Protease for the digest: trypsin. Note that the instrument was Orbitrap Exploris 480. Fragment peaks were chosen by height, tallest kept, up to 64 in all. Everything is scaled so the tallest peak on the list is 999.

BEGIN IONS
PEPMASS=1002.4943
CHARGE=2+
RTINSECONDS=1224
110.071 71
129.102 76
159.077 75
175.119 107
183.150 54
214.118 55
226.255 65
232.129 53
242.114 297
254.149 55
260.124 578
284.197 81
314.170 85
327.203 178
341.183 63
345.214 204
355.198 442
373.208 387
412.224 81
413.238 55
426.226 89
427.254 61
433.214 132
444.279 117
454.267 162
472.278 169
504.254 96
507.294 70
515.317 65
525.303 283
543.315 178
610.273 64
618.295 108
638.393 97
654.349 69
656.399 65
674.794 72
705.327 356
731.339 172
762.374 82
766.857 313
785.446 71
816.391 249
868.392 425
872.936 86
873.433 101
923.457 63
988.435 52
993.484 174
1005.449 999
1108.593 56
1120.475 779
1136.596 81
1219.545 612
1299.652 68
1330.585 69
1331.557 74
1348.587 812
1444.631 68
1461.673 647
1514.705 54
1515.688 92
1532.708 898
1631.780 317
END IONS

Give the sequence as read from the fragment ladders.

From precursor m/z 1002.4943 and charge 2+, the neutral mass comes to 2002.974 Da.

y series, read from the C-terminus, beginning at water plus a proton (19.018):
y1 175.119: +156.101 = R
y 433.214: +258.095 = a mass that would fit E + E
y 504.254: +71.040 = A
y 618.295: +114.041 = N
y 705.327: +87.032 = S
y 868.392: +163.065 = Y
y 1005.449: +137.057 = H
y 1120.475: +115.026 = D
y 1219.545: +99.070 = V
y 1348.587: +129.042 = E
y 1461.673: +113.086 = L/I
y 1532.708: +71.035 = A
y 1631.780: +99.072 = V
Last y ion to MH+: 372.20 = a gap, not read here

The b ladder begins at 1.007 (a proton) and is read from the N-terminus:
b2 159.077: +158.070 = a gap that fits A + S, or G + T (order open)
b3 260.124: +101.047 = T
b4 373.208: +113.084 = L/I
b5 472.278: +99.070 = V
b6 543.315: +71.037 = A
b7 656.399: +113.084 = L/I
b8 785.446: +129.047 = E
b 1136.596: +351.150 = a gap, not read here
b 1299.652: +163.056 = Y

Reading, N- to C-terminus: {158.070}TLVALEVDHYSNA{258.095}R (unresolved stretches are given as masses). Mass does not tell L from I, so L stands for either.

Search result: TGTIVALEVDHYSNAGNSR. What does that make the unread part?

158.070 = TG (calculated 158.069)
258.095 = GNS (calculated 258.096)
The whole peptide comes to 2002.971 Da, against 2002.974 measured.

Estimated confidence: 99%
Peak identities: 110.071: imm. H, 159.077: b2, 175.119: y1, 232.129: a3, 242.114: b3-H2O, 260.124: b3, 284.197: int. IVA, 314.170: int. ALE, 345.214: a4, 355.198: b4-H2O, 373.208: b4, 413.238: int. VALE, 433.214: y4, 444.279: a5, 454.267: b5-H2O, 472.278: b5, 504.254: y5, 515.317: a6, 525.303: b6-H2O, 543.315: b6, 610.273: y11++, 618.295: y6, 638.393: b7-H2O, 656.399: b7, 674.794: y12++, 705.327: y7, 731.339: y13++, 766.857: y14++, 785.446: b8, 816.391: y15++, 868.392: y8, 872.936: y16++, 873.433: y16++ iso1, 923.457: y17++, 993.484: parent-H2O++, 1005.449: y9, 1108.593: a11, 1120.475: y10, 1136.596: b11, 1219.545: y11, 1299.652: b12, 1330.585: y12-H2O, 1331.557: y12-NH3, 1348.587: y12, 1461.673: y13, 1514.705: y14-H2O, 1515.688: y14-NH3, 1532.708: y14, 1631.780: y15